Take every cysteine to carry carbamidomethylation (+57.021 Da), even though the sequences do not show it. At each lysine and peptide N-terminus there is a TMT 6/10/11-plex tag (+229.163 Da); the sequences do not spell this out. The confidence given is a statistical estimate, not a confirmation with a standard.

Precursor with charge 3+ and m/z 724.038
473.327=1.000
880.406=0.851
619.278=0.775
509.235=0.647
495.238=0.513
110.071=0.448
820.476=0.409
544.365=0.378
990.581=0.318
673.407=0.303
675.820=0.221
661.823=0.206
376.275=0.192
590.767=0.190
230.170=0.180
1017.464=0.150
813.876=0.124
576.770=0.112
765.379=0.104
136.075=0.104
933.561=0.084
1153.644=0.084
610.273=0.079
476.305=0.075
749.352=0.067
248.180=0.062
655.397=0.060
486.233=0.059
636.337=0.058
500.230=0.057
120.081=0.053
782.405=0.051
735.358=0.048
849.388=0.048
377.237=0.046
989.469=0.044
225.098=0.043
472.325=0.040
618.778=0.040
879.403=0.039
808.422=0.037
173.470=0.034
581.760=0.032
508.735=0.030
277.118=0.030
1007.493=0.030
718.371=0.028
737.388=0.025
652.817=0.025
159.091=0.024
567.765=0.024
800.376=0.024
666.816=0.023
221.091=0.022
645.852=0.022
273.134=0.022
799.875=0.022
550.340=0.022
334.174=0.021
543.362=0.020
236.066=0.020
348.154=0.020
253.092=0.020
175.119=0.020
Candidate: FVCEDHYGLFEAPK
Confidence: 0.99
PTMs: only the fixed ones | Formula: C95[13C]8H150N20[15N]2O27S | Calculated monoisotopic mass: 2169.0971 Da | Intensity explained: 83% | Backbone bonds with an ion: 13 of 13 | Protein match: Protein-serine/threonine kinase (CTHT_0013820, G0S1J5) | Location: 299-312 | Organism: Chaetomium thermophilum | Measured neutral mass: 2169.092 Da
Marked peaks: immonium H at 110.071, immonium F at 120.081, immonium Y at 136.075, internal YG at 221.091, internal DH-CO at 225.098, intact tag at 230.170, internal DH at 253.092, internal FE at 277.118, internal YGL at 334.174, internal FEA at 348.154, y1 at 376.275, b1 at 377.237, y2 at 473.327, b2 at 476.305, b6-H2O(2+) at 500.230, b6(2+) at 509.235, y3 at 544.365, b7-H2O(2+) at 581.760, b7(2+) at 590.767, b8-H2O(2+) at 610.273, b8(2+) at 619.278, b3 at 636.337, y9(2+) at 645.852, y4-H2O at 655.397, b9-H2O(2+) at 666.816, y4 at 673.407, b9(2+) at 675.820, a4 at 737.388, b10(2+) at 749.352, b4 at 765.379, b11(2+) at 813.876, y5 at 820.476, b12(2+) at 849.388, b5 at 880.406, y6 at 933.561, a6 at 989.469, y7 at 990.581, b6 at 1017.464, y8 at 1153.644

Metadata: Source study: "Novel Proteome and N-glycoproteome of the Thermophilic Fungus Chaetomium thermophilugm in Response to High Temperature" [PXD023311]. Organism(s): Thermochaetoides thermophila. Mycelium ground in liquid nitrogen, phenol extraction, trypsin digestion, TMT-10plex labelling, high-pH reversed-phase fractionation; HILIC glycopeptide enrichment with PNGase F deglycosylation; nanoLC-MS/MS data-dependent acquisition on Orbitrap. Sample conditions: strain: CGMCC 3.17990; material: mycelium; medium: CCM medium; time: 3 days growth; temperature: 30, 50 and 55 °C mixed in one TMT set; fraction: 18. For digestion, trypsin was used. Spectra from Q Exactive Plus, fragmentation method HCD.